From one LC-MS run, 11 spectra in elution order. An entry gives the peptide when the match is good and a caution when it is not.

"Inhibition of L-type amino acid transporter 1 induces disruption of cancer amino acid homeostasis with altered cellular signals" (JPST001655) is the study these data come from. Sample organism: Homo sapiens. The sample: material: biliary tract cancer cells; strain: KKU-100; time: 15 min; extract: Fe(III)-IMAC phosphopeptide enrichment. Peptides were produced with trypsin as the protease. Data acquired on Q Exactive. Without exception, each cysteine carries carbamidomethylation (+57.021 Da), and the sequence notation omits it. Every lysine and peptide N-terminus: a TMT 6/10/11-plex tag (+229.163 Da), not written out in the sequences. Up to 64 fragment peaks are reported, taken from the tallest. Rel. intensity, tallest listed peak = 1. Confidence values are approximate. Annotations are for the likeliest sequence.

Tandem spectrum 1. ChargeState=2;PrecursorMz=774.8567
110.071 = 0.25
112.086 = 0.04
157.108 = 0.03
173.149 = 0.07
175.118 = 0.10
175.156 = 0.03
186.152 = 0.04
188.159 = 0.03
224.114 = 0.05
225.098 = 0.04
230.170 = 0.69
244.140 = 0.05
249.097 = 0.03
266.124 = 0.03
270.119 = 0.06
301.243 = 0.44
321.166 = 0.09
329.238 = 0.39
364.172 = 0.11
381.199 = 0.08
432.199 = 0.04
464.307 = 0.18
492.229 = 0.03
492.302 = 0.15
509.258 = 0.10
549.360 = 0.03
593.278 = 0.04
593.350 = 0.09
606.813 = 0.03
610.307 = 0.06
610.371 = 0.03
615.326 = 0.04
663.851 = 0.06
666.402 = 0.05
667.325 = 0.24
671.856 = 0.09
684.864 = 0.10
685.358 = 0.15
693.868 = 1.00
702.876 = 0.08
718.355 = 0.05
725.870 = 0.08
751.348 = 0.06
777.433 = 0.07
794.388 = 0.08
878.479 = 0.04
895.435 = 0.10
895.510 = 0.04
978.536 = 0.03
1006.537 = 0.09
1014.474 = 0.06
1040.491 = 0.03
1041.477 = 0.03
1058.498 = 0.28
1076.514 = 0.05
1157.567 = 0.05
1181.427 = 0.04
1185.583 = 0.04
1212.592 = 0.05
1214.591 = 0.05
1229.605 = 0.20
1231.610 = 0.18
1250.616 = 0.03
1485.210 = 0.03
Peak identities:
- immonium H, 110.07
- immonium R-NH3, 112.09
- y1-H2O+, 157.11
- y1+, 175.12
- intact tag, 230.17
- y2-H3PO4+, 244.14
- a1+, 301.24
- b1+, 329.24
- y3-H3PO4+, 381.20
- a2+, 464.31
- b2+, 492.30
- y4-H3PO4+, 509.26
- b3+, 593.35
- y5-H3PO4+, 610.31
- precursor-H3PO4++, 725.87
- b5-CH4SO+, 777.43
- b6-CH4SO+, 878.48
- b7-CH4SO+, 1006.54
Peptide call: VYTTM(ox)TQHS(ph)R, highly likely, 95%
Mods: oxidation on M5 and phosphorylation on S9
Chemical formula: C59[13C]4H103N17[15N]O23PS
Share of listed intensity explained: 42%
Species: Homo sapiens

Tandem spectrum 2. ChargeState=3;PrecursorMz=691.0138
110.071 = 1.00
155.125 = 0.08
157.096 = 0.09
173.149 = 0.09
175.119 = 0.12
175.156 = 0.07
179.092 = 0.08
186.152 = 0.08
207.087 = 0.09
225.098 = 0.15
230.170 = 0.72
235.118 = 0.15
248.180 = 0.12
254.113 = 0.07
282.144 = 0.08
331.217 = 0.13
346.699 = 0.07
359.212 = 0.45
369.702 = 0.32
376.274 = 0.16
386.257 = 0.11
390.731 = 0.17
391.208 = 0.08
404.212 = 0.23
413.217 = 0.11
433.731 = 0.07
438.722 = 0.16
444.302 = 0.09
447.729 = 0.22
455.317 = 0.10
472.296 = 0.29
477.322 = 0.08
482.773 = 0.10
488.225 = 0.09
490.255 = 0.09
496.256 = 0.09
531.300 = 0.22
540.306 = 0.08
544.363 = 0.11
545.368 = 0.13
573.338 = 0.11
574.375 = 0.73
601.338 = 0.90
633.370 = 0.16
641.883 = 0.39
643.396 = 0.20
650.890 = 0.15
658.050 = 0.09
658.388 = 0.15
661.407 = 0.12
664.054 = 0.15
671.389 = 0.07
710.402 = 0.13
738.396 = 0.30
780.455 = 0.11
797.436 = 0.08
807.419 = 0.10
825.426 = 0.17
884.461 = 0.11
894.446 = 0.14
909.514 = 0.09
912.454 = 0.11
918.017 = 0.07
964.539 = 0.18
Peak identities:
- immonium H, 110.07
- int. HS-H2O, 207.09
- int. HS, 225.10
- intact tag, 230.17
- int. SPP, 282.14
- a1+, 331.22
- b1+, 359.21
- b4++, 369.70
- y5-H3PO4++, 390.73
- b5-H2O++, 404.21
- b5++, 413.22
- a2+, 444.30
- b6-H2O++, 447.73
- int. PK, 455.32
- b2+, 472.30
- y2+, 477.32
- y7-H3PO4++, 482.77
- b7-H2O++, 496.26
- y8-H3PO4++, 531.30
- a3+, 573.34
- y3+, 574.38
- b3+, 601.34
- y4-H3PO4+, 643.40
- a4+, 710.40
- b4+, 738.40
- y5-H3PO4+, 780.46
- a5+, 797.44
- b5-H2O+, 807.42
- b5+, 825.43
- a6+, 884.46
- b6-H2O+, 894.45
- b6+, 912.45
- y7-H3PO4+, 964.54
Peptide call: EIEHSSPPSHS(ph)PKT, highly likely, 85%; alternatively EIEHSS(ph)PPSHSPKT, less likely, 5%; alternatively EIEHSSPPS(ph)HSPKT, less likely, 5%
The peaks do not settle the modification site.
Mods: phosphorylation on S11
Chemical formula: C81[13C]8H142N21[15N]2O31P
Share of listed intensity explained: 69%
Species: Homo sapiens

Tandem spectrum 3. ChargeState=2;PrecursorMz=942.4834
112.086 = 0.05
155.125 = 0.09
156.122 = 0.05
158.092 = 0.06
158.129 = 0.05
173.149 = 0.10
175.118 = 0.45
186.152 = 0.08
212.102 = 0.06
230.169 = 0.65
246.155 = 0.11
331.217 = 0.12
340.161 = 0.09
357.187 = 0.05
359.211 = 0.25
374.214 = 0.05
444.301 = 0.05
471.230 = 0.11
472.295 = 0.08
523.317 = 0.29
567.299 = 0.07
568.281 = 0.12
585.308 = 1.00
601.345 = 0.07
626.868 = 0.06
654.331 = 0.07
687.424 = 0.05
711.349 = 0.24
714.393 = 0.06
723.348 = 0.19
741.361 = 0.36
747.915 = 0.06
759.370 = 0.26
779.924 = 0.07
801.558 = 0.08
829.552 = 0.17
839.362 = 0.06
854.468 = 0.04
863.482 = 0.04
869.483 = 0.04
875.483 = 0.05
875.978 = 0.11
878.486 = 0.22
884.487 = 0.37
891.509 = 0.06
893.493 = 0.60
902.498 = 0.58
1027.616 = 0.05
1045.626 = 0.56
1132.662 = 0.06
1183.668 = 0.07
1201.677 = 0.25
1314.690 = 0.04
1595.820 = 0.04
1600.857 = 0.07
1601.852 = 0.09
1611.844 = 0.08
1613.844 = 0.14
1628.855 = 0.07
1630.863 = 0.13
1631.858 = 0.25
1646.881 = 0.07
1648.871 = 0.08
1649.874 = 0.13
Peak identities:
- immonium R-NH3, 112.09
- y1-NH3+, 158.09
- y1+, 175.12
- int. PN, 212.10
- intact tag, 230.17
- y2+, 246.16
- a1+, 331.22
- int. PNQ, 340.16
- y3-NH3+, 357.19
- b1+, 359.21
- y3+, 374.21
- a2+, 444.30
- y4-NH3+, 471.23
- b2+, 472.30
- y5-NH3+, 568.28
- y5+, 585.31
- b7-H3PO4++, 601.35
- y6-H3PO4+, 654.33
- int. LKTD, 687.42
- y11-H3PO4++, 714.39
- y7-H3PO4+, 741.36
- a3+, 801.56
- b3+, 829.55
- precursor-H3PO4++, 893.49
- b5-H2O+, 1027.62
- b5+, 1045.63
- b6+, 1132.66
- b7-H3PO4+, 1201.68
- y10-H3PO4+, 1314.69
Peptide call: ELKTDSS(ph)PNQAR, almost certain, 99%
Mods: phosphorylation on S7
Chemical formula: C70[13C]8H133N20[15N]2O29P
Share of listed intensity explained: 56%
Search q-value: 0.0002
Species: Homo sapiens

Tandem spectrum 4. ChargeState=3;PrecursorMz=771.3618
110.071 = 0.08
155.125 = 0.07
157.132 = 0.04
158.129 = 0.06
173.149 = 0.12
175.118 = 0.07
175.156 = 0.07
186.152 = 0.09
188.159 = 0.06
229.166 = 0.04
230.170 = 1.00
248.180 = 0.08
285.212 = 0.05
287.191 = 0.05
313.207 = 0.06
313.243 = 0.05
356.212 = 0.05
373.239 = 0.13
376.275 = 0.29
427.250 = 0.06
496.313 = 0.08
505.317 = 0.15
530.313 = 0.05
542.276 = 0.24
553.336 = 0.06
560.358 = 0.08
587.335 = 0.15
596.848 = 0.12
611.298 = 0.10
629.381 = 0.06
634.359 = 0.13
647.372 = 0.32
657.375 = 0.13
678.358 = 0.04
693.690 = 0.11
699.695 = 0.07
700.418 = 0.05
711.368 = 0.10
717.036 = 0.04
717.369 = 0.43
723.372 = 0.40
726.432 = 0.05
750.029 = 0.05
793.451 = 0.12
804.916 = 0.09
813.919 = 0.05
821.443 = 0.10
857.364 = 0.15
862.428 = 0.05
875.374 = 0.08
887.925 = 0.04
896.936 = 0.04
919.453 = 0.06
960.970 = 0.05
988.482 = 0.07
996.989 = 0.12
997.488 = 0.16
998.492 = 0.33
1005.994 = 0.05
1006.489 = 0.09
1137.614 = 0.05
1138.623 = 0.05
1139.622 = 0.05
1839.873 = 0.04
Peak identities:
- intact tag, 230.17
- y1+, 376.28
- b2-CH4SO+, 427.25
- y4++, 496.31
- y2+, 505.32
- b3-CH4SO+, 542.28
- y5++, 553.34
- y6++, 596.85
- y3+, 634.36
- y7++, 647.37
- precursor-CH4SO+++, 750.03
- y10-H3PO4++, 804.92
- y11-H3PO4++, 862.43
- y12-H3PO4++, 919.45
Peptide call: M(ox)NDS(ph)MDTSNKEEK, highly likely, 95%
Mods: oxidation on M1 and phosphorylation on S4
Chemical formula: C82[13C]12H158N20[15N]3O37PS2
Share of listed intensity explained: 37%
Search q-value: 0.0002
Species: Homo sapiens

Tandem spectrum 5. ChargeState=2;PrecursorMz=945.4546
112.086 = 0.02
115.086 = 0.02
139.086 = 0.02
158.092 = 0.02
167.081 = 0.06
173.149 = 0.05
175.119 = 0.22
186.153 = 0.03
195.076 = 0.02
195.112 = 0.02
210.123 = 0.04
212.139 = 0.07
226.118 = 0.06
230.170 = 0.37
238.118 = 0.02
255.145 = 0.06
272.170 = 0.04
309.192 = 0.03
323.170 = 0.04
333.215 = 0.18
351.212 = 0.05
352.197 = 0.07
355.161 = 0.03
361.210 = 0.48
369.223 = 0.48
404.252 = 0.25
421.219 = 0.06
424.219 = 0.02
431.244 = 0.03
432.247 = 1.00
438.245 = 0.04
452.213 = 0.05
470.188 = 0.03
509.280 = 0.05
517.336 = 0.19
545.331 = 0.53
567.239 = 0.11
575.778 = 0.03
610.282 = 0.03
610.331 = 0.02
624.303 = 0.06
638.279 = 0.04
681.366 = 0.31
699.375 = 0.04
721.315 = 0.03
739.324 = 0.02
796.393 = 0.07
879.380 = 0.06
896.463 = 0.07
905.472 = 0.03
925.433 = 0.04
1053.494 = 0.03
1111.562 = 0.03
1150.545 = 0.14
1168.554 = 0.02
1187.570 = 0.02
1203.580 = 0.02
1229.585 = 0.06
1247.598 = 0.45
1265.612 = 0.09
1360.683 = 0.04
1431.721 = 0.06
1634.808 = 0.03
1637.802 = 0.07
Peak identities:
- immonium R-NH3, 112.09
- y1-NH3+, 158.09
- y1+, 175.12
- int. PP, 195.11
- int. PQ, 226.12
- intact tag, 230.17
- y2-NH3+, 255.15
- y2+, 272.17
- int. PPQ, 323.17
- a1+, 333.22
- y3-H2O+, 351.21
- y3-NH3+, 352.20
- int. PQE, 355.16
- b1+, 361.21
- y3+, 369.22
- a2+, 404.25
- b2+, 432.25
- y4-H3PO4+, 438.25
- int. PPQE, 452.21
- int. PQED, 470.19
- y5-H3PO4+, 509.28
- a3+, 517.34
- b3+, 545.33
- y10-H2O++, 567.24
- y11-H3PO4++, 575.78
- y6-H3PO4+, 610.33
- y12-H3PO4++, 624.30
- int. PPQEDA, 638.28
- y7-H3PO4+, 681.37
- y13-NH3++, 721.32
- y8-H3PO4+, 796.39
- precursor-H3PO4++, 896.46
- y9-H3PO4+, 925.43
- y10-H3PO4+, 1053.49
- b8+, 1111.56
- y11-H3PO4+, 1150.55
- y12-H3PO4+, 1247.60
- y13-H3PO4+, 1360.68
- y14-H3PO4+, 1431.72
Peptide call: MALPPQEDATAS(ph)PPR, highly likely, 90%; alternatively MALPPQEDAT(ph)ASPPR, less likely, 5%
The peaks do not settle the modification site.
Mods: phosphorylation on S12
Chemical formula: C75[13C]4H130N20[15N]O28PS
Share of listed intensity explained: 86%
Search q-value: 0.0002
Species: Homo sapiens

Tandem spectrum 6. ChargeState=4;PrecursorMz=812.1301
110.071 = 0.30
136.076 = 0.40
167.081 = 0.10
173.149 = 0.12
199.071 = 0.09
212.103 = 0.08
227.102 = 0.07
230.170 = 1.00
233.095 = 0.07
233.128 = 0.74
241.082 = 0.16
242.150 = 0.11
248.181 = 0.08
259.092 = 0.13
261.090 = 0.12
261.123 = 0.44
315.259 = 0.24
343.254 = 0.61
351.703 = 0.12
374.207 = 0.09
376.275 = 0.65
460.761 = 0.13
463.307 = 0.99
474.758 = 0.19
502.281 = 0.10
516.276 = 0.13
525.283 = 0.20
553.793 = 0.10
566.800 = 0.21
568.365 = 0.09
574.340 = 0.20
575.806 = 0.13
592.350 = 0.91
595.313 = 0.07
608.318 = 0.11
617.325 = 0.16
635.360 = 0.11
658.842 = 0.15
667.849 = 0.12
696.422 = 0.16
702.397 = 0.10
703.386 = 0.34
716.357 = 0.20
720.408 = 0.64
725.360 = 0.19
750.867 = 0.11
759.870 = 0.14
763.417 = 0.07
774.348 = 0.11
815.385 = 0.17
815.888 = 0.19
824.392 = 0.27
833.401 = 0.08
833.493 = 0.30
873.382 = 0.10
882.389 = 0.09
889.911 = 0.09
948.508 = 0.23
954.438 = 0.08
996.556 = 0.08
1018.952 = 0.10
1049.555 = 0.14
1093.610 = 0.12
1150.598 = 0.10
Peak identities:
- immonium H, 110.07
- immonium Y, 136.08
- int. EP, 227.10
- intact tag, 230.17
- int. EM-CO, 233.10
- int. PY-CO, 233.13
- int. EE-H2O, 241.08
- int. LQ, 242.15
- int. EE, 259.09
- int. EM, 261.09
- int. PY, 261.12
- a1+, 315.26
- b1+, 343.25
- y4-H2O++, 351.70
- int. PYL, 374.21
- y1+, 376.28
- y2+, 463.31
- b6++, 474.76
- b7-H2O++, 516.28
- b7++, 525.28
- b8-H2O++, 566.80
- b3+, 568.37
- y3-H2O+, 574.34
- b8++, 575.81
- y3+, 592.35
- b9-H3PO4++, 617.33
- b10-H3PO4++, 667.85
- b4+, 696.42
- y4-H2O+, 702.40
- y4-NH3+, 703.39
- y4+, 720.41
- b11-H3PO4++, 725.36
- b11++, 774.35
- b13-H3PO4++, 833.40
- y5+, 833.49
- b13-H2O++, 873.38
- b13++, 882.39
- b6+, 948.51
- y6+, 996.56
- b7+, 1049.56
- y7+, 1093.61
- b8+, 1150.60
Peptide call: LPQQDHTTT(ph)TDSEMEEPYLQESK, more likely than not, 75%; alternatively LPQQDHTT(ph)TTDSEMEEPYLQESK, less likely, 15%; alternatively LPQQDHTTTT(ph)DSEMEEPYLQESK, less likely, 10%
The peaks do not settle the modification site.
Species: Homo sapiens

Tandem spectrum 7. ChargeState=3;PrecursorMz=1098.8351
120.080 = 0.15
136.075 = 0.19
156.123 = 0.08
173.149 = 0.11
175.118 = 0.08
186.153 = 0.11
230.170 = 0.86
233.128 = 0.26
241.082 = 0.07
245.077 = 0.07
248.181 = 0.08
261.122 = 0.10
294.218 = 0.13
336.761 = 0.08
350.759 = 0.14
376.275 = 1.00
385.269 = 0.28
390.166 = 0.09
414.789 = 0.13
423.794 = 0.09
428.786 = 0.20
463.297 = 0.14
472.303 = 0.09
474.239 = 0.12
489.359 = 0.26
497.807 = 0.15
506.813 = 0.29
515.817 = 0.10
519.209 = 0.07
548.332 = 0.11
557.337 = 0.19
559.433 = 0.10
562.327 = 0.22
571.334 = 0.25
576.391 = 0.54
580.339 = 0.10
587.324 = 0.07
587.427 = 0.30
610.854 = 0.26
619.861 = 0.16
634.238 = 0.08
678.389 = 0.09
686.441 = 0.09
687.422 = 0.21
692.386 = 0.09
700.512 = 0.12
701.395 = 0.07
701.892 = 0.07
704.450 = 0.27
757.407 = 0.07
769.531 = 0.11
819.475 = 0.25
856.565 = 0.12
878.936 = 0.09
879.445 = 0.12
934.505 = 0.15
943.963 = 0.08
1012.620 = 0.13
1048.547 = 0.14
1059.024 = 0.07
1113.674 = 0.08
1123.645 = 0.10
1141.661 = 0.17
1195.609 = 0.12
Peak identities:
- immonium F, 120.08
- immonium Y, 136.08
- intact tag, 230.17
- int. ED, 245.08
- b1++, 294.22
- b2++, 350.76
- y1+, 376.28
- b3-H3PO4++, 385.27
- b4-H3PO4++, 428.79
- b5-H3PO4++, 472.30
- y2+, 489.36
- b6-H3PO4++, 515.82
- a1+, 559.43
- y3+, 576.39
- b7-H3PO4++, 580.34
- b1+, 587.43
- y4-H2O+, 686.44
- y4-NH3+, 687.42
- b2+, 700.51
- y4+, 704.45
- b3-H3PO4+, 769.53
- y5+, 819.48
- b4-H3PO4+, 856.57
- y6+, 934.51
- y7+, 1048.55
- y8+, 1195.61
Peptide call: KLS(ph)SSSEPY(ph)EEDEFNDDQSIK, highly likely, 90%; alternatively KLSS(ph)SSEPY(ph)EEDEFNDDQSIK, less likely, 10%
The peaks do not settle the modification site.
Mods: phosphorylation on S3 and phosphorylation on Y9
Chemical formula: C127[13C]12H217N28[15N]3O56P2
Share of listed intensity explained: 57%
Species: Homo sapiens

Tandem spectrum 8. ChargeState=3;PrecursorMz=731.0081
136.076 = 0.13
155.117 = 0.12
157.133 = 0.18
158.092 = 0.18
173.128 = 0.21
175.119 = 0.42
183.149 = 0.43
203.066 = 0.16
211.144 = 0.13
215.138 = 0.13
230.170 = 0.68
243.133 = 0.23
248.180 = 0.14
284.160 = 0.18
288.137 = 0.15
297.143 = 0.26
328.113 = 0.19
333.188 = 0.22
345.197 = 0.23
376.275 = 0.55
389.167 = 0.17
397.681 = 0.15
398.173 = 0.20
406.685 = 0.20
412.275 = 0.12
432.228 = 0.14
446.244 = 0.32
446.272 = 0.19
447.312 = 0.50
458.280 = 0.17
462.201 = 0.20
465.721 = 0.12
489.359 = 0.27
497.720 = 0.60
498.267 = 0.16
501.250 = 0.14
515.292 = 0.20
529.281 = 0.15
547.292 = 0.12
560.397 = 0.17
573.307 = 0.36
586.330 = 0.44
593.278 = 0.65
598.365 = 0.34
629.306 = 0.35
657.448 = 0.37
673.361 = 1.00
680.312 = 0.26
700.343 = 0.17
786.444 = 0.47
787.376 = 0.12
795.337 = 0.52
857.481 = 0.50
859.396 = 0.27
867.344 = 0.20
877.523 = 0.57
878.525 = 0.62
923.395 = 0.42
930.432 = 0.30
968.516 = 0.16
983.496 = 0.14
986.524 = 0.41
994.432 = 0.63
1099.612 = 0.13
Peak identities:
- y1-NH3+, 158.09
- y1+, 175.12
- intact tag, 230.17
- y3+, 333.19
- b1+, 345.20
- b2+, 446.24
- y4+, 446.27
- y5-H3PO4+, 515.29
- b3-CH4SO+, 529.28
- y6-H3PO4+, 586.33
- b3+, 593.28
- y7-H3PO4+, 673.36
- b4+, 680.31
- y8-H3PO4+, 786.44
- b5+, 795.34
- y9-H3PO4+, 857.48
- b6-CH4SO+, 859.40
- b6+, 923.40
- b7-CH4SO+, 930.43
- y10-H3PO4+, 986.52
- b7+, 994.43
- y11-H3PO4+, 1099.61
Peptide call: DTM(ox)SDQALEALSAS(ph)LGTR, almost certain, 98%
Mods: oxidation on M3 and phosphorylation on S14
Chemical formula: C83[13C]4H149N23[15N]O37PS
Share of listed intensity explained: 46%
Species: Homo sapiens

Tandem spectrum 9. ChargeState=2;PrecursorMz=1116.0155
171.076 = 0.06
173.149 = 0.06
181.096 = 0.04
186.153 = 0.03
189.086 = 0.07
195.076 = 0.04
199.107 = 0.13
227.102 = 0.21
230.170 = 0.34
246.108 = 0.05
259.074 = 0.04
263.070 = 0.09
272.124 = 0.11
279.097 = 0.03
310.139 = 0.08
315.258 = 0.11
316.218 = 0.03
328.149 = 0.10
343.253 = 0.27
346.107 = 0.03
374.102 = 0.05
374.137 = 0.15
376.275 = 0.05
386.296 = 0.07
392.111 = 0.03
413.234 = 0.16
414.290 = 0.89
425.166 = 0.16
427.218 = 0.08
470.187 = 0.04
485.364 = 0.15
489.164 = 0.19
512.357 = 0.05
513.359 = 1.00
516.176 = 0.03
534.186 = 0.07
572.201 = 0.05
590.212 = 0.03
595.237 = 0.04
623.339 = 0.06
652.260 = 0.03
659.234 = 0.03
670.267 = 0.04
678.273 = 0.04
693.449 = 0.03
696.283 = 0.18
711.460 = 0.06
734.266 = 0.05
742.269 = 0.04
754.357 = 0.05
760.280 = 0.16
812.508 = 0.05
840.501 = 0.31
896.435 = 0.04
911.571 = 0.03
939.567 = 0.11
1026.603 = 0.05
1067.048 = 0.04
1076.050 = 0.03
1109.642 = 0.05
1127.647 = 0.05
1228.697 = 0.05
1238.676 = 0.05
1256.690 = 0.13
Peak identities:
- int. PT-H2O, 181.10
- y2-H3PO4+, 189.09
- int. PT, 199.11
- int. PE, 227.10
- intact tag, 230.17
- int. M(ox)D, 263.07
- int. PTE-H2O, 310.14
- a1+, 315.26
- int. PTE, 328.15
- b1+, 343.25
- int. EM(ox)D-H2O, 374.10
- int. PEM(ox), 374.14
- a2+, 386.30
- int. EM(ox)D, 392.11
- b2+, 414.29
- int. VPTE, 427.22
- a3+, 485.36
- int. PEM(ox)D, 489.16
- b3+, 513.36
- int. PEM(ox)DT, 590.21
- b5-H2O+, 693.45
- b5+, 711.46
- a6+, 812.51
- b6+, 840.50
- a7+, 911.57
- b7+, 939.57
- b8+, 1026.60
- b9-H2O+, 1109.64
- b9+, 1127.65
- a10+, 1228.70
- b10-H2O+, 1238.68
- b10+, 1256.69
Peptide call: LAVPTEVSTEVPEM(ox)DTS(ph)T, about even, 55%; alternatively LAVPTEVSTEVPEM(ox)DT(ph)ST, less likely, 35%; alternatively LAVPTEVSTEVPEM(ox)DTST(ph), less likely, 10%
The peaks do not settle the modification site.
Species: Homo sapiens

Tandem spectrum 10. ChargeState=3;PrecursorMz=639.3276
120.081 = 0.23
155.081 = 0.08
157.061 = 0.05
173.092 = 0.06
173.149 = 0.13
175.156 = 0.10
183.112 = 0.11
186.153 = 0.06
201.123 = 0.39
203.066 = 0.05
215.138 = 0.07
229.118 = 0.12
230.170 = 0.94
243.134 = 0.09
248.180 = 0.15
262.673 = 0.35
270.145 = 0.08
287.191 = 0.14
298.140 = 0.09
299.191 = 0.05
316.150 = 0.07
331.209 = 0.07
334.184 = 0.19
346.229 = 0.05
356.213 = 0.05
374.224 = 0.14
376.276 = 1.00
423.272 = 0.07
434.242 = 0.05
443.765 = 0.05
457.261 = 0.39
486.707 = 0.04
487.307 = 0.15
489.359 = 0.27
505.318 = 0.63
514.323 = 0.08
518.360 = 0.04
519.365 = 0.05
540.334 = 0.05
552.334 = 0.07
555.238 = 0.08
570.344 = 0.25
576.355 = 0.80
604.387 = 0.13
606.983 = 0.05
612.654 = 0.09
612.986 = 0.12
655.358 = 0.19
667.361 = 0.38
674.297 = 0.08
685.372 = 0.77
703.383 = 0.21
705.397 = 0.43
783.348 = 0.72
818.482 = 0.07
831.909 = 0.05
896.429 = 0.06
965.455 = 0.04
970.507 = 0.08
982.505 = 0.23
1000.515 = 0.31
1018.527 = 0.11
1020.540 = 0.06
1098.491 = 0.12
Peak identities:
- int. LS-H2O, 183.11
- int. LS, 201.12
- int. SD, 203.07
- int. LE-CO, 215.14
- int. LD, 229.12
- intact tag, 230.17
- int. LE, 243.13
- b1+, 287.19
- int. DLS-H2O, 298.14
- int. DLS, 316.15
- a2+, 346.23
- b2-H2O+, 356.21
- b2+, 374.22
- y1+, 376.28
- b3-H3PO4+, 457.26
- y2-H2O+, 487.31
- y2+, 505.32
- b3+, 555.24
- b4-H3PO4+, 570.34
- y3+, 576.36
- b5-H3PO4+, 685.37
- y4+, 705.40
- b5+, 783.35
- y5+, 818.48
- b6+, 896.43
- b7-H2O+, 965.46
- b8-H3PO4+, 1000.52
- y7+, 1020.54
- b8+, 1098.49
Peptide call: GST(ph)LDLSDLEAEK, highly likely, 90%; alternatively GS(ph)TLDLSDLEAEK, less likely, 10%
The peaks do not settle the modification site.
Mods: phosphorylation on T3
Chemical formula: C73[13C]8H137N16[15N]2O32P
Share of listed intensity explained: 67%
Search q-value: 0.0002
Species: Homo sapiens

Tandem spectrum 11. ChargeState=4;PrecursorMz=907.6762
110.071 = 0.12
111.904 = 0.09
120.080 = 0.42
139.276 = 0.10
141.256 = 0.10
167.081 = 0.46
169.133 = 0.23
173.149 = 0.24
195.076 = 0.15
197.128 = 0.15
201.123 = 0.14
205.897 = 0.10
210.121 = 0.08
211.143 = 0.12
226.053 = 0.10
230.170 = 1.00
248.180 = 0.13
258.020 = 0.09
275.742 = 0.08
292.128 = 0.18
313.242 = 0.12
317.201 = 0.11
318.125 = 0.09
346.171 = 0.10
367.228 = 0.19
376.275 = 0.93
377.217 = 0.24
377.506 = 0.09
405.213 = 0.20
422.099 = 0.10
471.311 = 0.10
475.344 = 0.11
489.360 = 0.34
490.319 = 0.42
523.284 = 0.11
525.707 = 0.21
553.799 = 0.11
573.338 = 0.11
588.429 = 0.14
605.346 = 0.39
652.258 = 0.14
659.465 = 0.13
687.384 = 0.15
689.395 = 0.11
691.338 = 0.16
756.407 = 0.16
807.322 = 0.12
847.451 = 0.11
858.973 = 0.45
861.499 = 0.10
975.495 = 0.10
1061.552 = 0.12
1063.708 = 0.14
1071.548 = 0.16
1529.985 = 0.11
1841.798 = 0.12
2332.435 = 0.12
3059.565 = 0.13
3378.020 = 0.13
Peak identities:
- immonium H, 110.07
- intact tag, 230.17
- b1+, 367.23
- y1+, 376.28
- y2+, 490.32
- b3-H3PO4+, 523.28
- b7++, 525.71
- y3+, 605.35
- b5+, 807.32
- y5+, 847.45
- y7+, 1061.55
Peptide call: HSS(ph)GEQDTSTLPS(ph)PPLLTTVEDVNQDNK, less likely, 20%; alternatively HS(ph)SGEQDTSTLPS(ph)PPLLTTVEDVNQDNK, less likely, 20%; alternatively HSS(ph)GEQDTS(ph)TLPSPPLLTTVEDVNQDNK, less likely, 10%; alternatively HS(ph)SGEQDTS(ph)TLPSPPLLTTVEDVNQDNK, less likely, 5%; alternatively something unlisted, about even, 45%
The peaks do not settle the modification site.